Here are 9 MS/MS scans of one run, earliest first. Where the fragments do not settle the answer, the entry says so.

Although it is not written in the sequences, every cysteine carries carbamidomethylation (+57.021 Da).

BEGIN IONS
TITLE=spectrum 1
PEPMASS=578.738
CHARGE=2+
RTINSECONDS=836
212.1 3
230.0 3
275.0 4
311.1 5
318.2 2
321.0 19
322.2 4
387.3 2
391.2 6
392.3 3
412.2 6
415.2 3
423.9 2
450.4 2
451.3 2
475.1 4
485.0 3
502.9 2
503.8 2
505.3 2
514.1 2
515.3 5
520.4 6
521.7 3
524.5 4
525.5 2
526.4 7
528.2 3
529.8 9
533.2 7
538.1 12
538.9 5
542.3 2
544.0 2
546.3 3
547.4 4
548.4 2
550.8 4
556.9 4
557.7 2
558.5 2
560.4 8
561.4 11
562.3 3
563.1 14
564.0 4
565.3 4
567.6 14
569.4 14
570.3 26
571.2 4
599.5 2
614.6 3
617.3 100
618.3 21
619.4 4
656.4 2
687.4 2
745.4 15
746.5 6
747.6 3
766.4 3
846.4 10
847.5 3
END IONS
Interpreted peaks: none
Proposed sequence: unassigned

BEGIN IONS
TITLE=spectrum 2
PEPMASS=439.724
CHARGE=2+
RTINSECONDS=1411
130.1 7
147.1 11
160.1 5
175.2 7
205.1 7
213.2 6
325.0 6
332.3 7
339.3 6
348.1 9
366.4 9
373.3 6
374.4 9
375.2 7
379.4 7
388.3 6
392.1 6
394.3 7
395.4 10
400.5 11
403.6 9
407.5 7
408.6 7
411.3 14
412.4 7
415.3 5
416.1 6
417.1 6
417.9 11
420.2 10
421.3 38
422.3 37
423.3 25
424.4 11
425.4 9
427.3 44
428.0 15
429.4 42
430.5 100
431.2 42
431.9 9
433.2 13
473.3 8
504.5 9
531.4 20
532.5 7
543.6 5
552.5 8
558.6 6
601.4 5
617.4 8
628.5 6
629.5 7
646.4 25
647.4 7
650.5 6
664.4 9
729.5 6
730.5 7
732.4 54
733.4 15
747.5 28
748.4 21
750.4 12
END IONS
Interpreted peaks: y1 +K (147.1), y3 +LD (375.2), y4 +R (531.4), y5 +D (646.4), y6 +T (747.5), y6++ (374.4), b3 +MTD (348.1), b5 +RL (617.4), b6 +D (732.4), y1-NH3 (130.1), y5-H2O (628.5), y5-NH3 (629.5), y6-H2O (729.5), y6-NH3 (730.5), a2 (205.1), parent-H2O++ (430.5), y4 isotope (532.5), y5 isotope (647.4), b6 isotope (733.4)
Proposed sequence: MTDRLDK, fairly high, 90%
Intensity explained: 38%

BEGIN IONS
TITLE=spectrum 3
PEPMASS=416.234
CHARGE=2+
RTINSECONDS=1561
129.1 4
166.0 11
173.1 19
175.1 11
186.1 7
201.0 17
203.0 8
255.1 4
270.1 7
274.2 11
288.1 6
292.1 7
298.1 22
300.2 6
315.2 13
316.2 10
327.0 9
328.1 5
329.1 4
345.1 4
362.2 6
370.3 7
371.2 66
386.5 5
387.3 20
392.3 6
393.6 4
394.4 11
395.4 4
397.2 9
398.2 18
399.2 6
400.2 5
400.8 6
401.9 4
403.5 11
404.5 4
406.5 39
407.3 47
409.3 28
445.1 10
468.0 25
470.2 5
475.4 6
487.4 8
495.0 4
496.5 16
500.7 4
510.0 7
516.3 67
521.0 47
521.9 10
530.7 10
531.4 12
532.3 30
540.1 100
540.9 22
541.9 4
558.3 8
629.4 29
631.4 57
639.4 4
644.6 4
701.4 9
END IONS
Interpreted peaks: y1 +R (175.1), y2 +V (274.2), y3 +L (387.3), y4 +E (516.3), y5 +D (631.4), b2 +TV (201.0), b4 +DE (445.1), b5 +L (558.3), y3-NH3 (370.3), b3-H2O (298.1), b6-H2O (639.4), a2 (173.1), a3 (288.1), parent-H2O++ (407.3)
Proposed sequence: TVDELVR, medium, 80%

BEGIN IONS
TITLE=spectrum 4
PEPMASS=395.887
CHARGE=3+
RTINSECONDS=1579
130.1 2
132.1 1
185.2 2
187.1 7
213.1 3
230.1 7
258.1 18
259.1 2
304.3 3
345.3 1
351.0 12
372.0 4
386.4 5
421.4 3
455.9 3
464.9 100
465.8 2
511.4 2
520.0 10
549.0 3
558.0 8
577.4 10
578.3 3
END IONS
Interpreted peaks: y10++ (464.9), y12++ +DA (558.0), b3 +ADA (258.1), b12++ (520.0), y12-H2O++ (549.0)
Proposed sequence: ADAVLLSGPSAGK, low, 55%

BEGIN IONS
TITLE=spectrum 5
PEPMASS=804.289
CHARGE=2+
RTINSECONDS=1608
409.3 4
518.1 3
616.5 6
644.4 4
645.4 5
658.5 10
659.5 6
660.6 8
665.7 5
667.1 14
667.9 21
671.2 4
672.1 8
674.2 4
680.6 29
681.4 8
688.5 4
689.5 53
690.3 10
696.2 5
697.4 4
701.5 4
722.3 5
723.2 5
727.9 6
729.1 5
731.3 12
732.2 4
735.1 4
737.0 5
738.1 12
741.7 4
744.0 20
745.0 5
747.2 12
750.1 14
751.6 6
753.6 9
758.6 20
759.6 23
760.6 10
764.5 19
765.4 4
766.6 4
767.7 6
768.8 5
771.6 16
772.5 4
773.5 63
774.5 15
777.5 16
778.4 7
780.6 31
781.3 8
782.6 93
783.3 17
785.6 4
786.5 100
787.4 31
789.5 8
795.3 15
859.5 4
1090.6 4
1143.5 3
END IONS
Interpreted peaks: none
Proposed sequence: not identified

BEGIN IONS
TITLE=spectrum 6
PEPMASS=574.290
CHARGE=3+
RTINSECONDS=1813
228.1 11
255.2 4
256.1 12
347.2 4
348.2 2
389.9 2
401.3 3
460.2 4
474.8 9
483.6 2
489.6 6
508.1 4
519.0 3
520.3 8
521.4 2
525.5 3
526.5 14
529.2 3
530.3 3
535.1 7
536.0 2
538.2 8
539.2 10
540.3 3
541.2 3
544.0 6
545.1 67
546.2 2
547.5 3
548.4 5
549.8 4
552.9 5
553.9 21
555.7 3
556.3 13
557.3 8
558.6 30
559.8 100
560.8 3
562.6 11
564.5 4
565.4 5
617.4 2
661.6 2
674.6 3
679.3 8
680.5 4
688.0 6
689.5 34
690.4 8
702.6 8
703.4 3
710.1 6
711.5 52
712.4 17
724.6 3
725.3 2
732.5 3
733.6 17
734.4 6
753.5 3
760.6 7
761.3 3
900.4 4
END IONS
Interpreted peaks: none
Proposed sequence: none found

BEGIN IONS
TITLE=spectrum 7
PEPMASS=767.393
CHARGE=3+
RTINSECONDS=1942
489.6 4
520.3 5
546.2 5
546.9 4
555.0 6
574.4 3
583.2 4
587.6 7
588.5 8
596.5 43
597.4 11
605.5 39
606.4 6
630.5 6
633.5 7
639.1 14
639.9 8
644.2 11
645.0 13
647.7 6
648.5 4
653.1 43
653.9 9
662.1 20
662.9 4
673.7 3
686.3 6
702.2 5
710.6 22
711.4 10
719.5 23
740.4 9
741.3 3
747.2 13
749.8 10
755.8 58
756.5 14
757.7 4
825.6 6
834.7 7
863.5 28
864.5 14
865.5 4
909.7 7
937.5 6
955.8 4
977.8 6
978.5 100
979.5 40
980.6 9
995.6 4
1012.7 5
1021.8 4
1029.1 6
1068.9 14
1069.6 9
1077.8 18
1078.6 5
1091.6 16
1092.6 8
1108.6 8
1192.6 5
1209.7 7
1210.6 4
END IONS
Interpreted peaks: none
Proposed sequence: unassigned

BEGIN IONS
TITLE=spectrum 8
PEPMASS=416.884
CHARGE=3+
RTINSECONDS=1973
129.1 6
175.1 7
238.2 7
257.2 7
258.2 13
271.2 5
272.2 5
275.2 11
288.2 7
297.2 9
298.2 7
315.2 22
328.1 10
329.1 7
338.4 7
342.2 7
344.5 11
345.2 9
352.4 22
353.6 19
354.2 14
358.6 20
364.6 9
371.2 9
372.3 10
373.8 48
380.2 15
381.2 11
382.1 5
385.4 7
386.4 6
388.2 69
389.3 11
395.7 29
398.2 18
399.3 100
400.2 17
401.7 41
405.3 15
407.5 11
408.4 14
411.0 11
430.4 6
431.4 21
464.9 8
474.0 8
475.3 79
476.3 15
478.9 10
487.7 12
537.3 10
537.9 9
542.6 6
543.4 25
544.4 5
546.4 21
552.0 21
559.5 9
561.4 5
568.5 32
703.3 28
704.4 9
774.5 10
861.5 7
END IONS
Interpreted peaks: none
Proposed sequence: no peptide assigned

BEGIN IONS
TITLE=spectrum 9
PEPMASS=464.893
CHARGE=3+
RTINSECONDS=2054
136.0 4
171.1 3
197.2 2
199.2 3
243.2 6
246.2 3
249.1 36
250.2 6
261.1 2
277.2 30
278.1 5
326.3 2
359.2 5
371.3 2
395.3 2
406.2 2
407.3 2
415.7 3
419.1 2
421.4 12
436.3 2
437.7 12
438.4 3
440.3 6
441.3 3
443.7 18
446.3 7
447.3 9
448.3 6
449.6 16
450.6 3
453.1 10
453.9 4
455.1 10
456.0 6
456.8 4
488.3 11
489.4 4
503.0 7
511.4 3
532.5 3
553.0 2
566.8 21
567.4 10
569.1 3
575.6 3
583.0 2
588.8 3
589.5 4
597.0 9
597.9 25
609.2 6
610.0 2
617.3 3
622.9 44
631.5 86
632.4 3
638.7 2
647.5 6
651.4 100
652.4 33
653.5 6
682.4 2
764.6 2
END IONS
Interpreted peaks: none
Proposed sequence: no confident match

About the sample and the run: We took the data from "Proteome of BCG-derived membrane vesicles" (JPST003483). The sample under study is from Mycobacterium tuberculosis variant bovis BCG. The sample: strain: BCG; material: membrane vesicles; extract: SDS-PAGE in-gel tryptic digest. Digestion of the proteins employed trypsin. For these measurements the instrument was LTQ Orbitrap Velos Pro. MS2 resolution: low (0.5 m/z tolerance).